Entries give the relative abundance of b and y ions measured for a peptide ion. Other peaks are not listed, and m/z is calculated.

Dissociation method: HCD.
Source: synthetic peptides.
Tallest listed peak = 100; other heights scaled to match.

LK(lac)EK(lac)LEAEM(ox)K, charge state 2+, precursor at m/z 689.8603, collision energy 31
147.113,33 y1
294.148,39 y2
314.207,100 b2
423.191,14 y3
443.250,45 b3
468.739,1 y7^2
478.769,1 b7^2
494.228,45 y4
623.271,27 y5
633.318,32 y9^2
643.366,38 b4
736.355,35 y6
756.450,6 b5
885.493,2 b6
936.471,25 y7
956.530,2 b7
1065.513,84 y8
1232.608,1 b9
1265.629,7 y9

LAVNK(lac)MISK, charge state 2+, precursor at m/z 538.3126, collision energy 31
147.113,100 y1
185.128,81 b2
234.145,20 y2
284.197,9 b3
347.229,22 y3
446.252,8 y7^2
478.269,19 y4
481.771,4 y8^2
678.385,8 y5
729.396,4 b6
792.428,35 y6
891.497,35 y7
962.534,26 y8

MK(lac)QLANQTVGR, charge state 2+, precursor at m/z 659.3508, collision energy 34
175.119,46 y1
232.140,19 y2
331.209,8 y3
332.164,53 b2
432.257,13 y4
460.222,30 b3
560.315,8 y5
573.307,5 b4
593.831,3 y10^2
674.358,32 y6
745.395,67 y7
858.479,77 y8
986.538,100 y9
1186.654,5 y10

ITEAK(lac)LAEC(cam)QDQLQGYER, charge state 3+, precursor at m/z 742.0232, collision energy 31
175.119,100 y1
215.139,27 b2
304.162,30 y2
308.171,3 b5^2
383.198,11 y6^2
400.232,18 b7^2
415.219,16 b4
464.753,8 b8^2
467.225,9 y3
524.246,84 y4
608.798,9 b10^2
615.335,28 b5
652.305,89 y5
728.419,27 b6
765.389,65 y6
799.456,31 b7
893.448,27 y7
928.499,10 b8
960.954,3 b16^2
1008.474,54 y8
1136.533,8 y9
1296.564,2 y10

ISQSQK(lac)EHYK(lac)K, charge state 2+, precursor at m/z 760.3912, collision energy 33
147.113,28 y1
201.123,16 b2
329.182,6 b3
347.229,44 y2
416.214,14 b4
510.292,40 y3
544.273,11 b5
596.304,20 y8^2
647.351,44 y4
660.333,13 y9^2
703.849,88 y10^2
776.394,38 y5
976.510,50 y6
1010.490,14 b8
1104.568,25 y7
1173.553,18 b9
1191.600,100 y8
1319.659,10 y9
1373.670,10 b10
1406.691,20 y10